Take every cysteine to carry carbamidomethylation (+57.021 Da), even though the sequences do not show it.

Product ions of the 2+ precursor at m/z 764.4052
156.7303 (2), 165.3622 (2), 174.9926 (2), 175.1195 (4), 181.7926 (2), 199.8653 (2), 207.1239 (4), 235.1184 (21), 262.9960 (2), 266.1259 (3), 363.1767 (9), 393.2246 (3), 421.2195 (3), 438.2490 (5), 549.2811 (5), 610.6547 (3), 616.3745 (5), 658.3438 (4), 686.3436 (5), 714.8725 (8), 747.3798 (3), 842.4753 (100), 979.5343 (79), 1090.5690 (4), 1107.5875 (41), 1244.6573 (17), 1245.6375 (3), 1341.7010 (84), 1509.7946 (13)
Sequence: VSPHQHPELQSLR
Match probability: 99%
Intensity explained: 91%
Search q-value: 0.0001
Precursor neutral mass: 1526.796 Da
Order not fixed by the main ion series: P7-E8, L9-L12
Identified fragments:
175.1195 → y1+
207.1239 → internal PH-CO
235.1184 → internal PH
266.1259 → internal HQ
363.1767 → internal PHQ
393.2246 → a4+
421.2195 → b4+
549.2811 → b5+
616.3745 → y5+
658.3438 → a6+
686.3436 → b6+
714.8725 → y12++
842.4753 → y7+
979.5343 → y8+
1090.5690 → y9-NH3+
1107.5875 → y9+
1244.6573 → y10+
1341.7010 → y11+

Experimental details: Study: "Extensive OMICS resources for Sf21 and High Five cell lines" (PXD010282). Organisms in this study: Spodoptera frugiperda and Trichoplusia ni. Sample details: strain: High Five; material: cells; extract: tryptic peptides, high pH reversed-phase prefractionated; method: MaxQuant Andromeda peak list, HCD FTMS. Proteins were cut into peptides with trypsin. The peak lists were processed by MaxQuant, which moves fragments of known charge to their 1+ m/z.